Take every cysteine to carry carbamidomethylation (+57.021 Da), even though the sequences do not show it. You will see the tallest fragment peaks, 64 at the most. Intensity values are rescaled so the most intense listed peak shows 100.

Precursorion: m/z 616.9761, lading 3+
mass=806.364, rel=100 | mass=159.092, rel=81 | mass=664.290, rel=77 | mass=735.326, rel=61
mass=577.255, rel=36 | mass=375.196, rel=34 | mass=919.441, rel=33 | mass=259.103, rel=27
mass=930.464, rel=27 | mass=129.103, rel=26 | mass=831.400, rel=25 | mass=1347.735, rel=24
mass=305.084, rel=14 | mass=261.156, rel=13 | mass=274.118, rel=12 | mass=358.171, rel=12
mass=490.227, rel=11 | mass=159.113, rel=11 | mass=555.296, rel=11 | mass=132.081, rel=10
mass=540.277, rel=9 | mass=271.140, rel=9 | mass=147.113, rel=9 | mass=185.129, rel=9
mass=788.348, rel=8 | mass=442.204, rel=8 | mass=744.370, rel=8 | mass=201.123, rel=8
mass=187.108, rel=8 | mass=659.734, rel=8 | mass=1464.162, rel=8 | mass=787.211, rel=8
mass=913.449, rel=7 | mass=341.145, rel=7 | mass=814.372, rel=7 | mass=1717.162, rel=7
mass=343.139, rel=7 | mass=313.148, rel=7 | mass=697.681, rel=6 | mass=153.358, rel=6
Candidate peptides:
* VSWSLSGNVLAASSDNNK	near certain, 99%
PTMs: none | Intensity explained: 84% | Taxon: Sordaria macrospora | Measured neutral mass: 1847.906 Da | Residues whose order the peaks leave open: V1-S2, W3-N8
What each peak is: 129.103 y1-H2O+; 147.113 y1+; 159.092 W immonium; 159.113 a2+; 185.129 internal LA; 187.108 b2+; 201.123 internal SL; 259.103 internal SGN; 261.156 y2+; 271.140 internal GNV; 274.118 internal SW; 358.171 y3-NH3+; 375.196 y3+; 442.204 b4-H2O+; 490.227 y4+; 555.296 b5-H2O+; 577.255 y5+; 664.290 y6+; 735.326 y7+; 788.348 y8-H2O+; 806.364 y8+; 814.372 b8-NH3+; 831.400 b8+; 913.449 b9-NH3+; 919.441 y9+; 930.464 b9+

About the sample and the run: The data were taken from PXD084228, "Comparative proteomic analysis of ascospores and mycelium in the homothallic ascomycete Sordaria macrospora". Sample from Sordaria macrospora. Peptides were produced with trypsin as the protease. Instrument: Q Exactive HF, HCD.